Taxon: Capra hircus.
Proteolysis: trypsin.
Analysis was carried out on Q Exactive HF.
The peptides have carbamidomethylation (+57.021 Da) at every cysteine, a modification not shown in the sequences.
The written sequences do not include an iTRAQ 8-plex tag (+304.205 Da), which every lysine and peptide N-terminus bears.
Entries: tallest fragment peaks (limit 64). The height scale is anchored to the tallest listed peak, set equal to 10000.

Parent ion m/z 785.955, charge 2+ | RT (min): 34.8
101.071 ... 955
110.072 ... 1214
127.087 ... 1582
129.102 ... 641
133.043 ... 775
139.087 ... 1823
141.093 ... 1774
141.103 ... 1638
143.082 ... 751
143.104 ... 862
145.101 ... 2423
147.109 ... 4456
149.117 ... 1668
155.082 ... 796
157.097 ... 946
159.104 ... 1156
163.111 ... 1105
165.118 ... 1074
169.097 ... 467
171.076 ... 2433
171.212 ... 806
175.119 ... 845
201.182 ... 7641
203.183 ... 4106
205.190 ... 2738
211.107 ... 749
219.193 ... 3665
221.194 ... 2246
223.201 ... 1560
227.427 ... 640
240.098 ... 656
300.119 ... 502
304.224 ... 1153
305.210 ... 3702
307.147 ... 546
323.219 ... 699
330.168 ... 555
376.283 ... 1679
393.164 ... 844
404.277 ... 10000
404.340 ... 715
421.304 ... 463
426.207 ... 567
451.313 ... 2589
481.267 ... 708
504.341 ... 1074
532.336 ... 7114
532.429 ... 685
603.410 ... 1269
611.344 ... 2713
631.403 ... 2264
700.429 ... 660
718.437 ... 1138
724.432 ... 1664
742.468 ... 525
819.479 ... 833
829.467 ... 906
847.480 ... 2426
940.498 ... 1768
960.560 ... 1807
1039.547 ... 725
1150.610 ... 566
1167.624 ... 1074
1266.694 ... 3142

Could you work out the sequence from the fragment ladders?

The precursor's neutral mass is 1569.895 Da, given m/z 785.955 and charge 2+.

The y series is read from the C-terminus and starts from water plus a proton (19.018):
y1 451.313: +432.295 = K(+304.21)
y2 611.344: +160.031 = C(+57.02)
y3 724.432: +113.088 = L/I
y5 940.498: +216.066 = possibly D + T, or E + S
y7 1167.624: +227.126 = possibly A + R, or L/I + N, or Q + V
From the final y ion to the full peptide (MH+): 403.28 = V with the terminal +304.21

b ions in order from the N-terminus, measured from a proton (1.007):
b1 404.277: +403.270 = V with the terminal +304.21
b2 532.336: +128.059 = Q
b3 631.403: +99.067 = V
b4 718.437: +87.034 = S
b5 847.480: +129.043 = E
b6 960.560: +113.080 = L/I
What is left from the last b ion to MH+ less water: 592.33 = possibly C(+57.02) + K(+304.21)

So the match is VQVSELCK, and its mass works out to 1569.901 Da. These steps cannot tell L from I.

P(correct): 0.99
Peaks accounted for:
ion	m/z
immonium Q	101.071
immonium C(cam)	133.043
whole tag	305.210
a1	376.283
b1	404.277
y1	451.313
a2	504.341
b2	532.336
a3	603.410
y2	611.344
b3	631.403
b4-H2O	700.429
b4	718.437
y3	724.432
a5	819.479
b5-H2O	829.467
b5	847.480
y5	940.498
b6	960.560
y7-NH3	1150.610
y7	1167.624